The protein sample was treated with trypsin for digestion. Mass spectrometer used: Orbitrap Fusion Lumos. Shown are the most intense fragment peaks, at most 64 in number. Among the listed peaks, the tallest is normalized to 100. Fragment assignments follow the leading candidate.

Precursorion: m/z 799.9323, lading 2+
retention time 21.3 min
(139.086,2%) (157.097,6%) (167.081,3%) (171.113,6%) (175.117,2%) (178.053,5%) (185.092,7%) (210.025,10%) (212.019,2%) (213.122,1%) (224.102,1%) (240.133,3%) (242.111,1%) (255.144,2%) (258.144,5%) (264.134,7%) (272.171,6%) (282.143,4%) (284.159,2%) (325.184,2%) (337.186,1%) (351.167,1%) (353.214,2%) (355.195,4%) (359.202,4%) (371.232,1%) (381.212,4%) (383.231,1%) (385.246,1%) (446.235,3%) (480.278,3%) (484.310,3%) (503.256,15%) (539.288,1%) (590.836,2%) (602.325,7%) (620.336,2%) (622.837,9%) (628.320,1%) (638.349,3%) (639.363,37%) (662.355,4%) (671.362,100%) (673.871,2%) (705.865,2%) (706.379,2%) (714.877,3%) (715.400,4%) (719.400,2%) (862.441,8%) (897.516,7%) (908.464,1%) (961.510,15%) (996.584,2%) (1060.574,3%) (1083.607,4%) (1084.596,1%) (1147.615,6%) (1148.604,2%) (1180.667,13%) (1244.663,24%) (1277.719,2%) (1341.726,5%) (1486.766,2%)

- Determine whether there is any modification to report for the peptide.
  Yes, it is modified: oxidation on M9.

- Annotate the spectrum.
  157.097 (int(VG)), 167.081 (int(SP-H2O)), 171.113 (b2), 175.117 (y1), 185.092 (int(SP)), 224.102 (int(GSP-H2O)), 240.133 (b3-H2O), 242.111 (int(GSP)), 255.144 (y2-NH3), 258.144 (b3), 264.134 (int(SPP-H2O)), 272.171 (y2), 282.143 (int(SPP)), 284.159 (int(PSV)), 337.186 (b4-H2O), 355.195 (b4), 359.202 (y3), 381.212 (int(PPSV)), 383.231 (int(PSVV)), 446.235 (y4), 480.278 (int(PPSVV)), 503.256 (y5), 539.288 (b6), 590.836 (y12-CH4SO 2+), 602.325 (y6), 620.336 (b7-H2O), 622.837 (y12 2+), 638.349 (b7), 639.363 (y13-CH4SO 2+), 662.355 (y13-H2O 2+), 671.362 (y13 2+), 705.865 (y14-H2O 2+), 714.877 (y14 2+), 715.400 (y7), 719.400 (b8-H2O), 862.441 (y8), 897.516 (y9-CH4SO), 961.510 (y9), 996.584 (y10-CH4SO), 1060.574 (y10), 1083.607 (y11-CH4SO), 1147.615 (y11), 1180.667 (y12-CH4SO), 1244.663 (y12), 1277.719 (y13-CH4SO), 1341.726 (y13)

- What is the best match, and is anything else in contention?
  1) IGSPPSVVM[Oxidation]LVGSSPR: 99%